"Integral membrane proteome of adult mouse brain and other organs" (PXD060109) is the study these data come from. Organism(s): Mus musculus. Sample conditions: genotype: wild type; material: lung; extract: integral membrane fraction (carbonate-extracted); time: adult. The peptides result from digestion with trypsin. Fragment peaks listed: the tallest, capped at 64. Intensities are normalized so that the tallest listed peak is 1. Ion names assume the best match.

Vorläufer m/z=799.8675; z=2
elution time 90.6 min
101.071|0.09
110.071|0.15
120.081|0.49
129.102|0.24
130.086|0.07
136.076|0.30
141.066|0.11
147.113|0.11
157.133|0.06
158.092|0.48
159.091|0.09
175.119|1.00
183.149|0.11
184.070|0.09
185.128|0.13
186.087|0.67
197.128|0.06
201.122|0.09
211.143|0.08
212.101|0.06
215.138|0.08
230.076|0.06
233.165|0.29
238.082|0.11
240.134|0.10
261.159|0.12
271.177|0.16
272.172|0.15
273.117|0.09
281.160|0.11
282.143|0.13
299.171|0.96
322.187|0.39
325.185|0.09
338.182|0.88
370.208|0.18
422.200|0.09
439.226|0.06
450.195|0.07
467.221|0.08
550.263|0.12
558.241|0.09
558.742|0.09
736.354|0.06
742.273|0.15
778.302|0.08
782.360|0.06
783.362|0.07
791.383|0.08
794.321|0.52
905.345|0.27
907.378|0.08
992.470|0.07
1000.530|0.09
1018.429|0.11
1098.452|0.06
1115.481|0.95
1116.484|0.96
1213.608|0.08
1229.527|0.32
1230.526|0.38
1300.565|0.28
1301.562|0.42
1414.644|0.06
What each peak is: nothing assigned
Peptide call: unknown
Precursor neutral mass: 1597.720 Da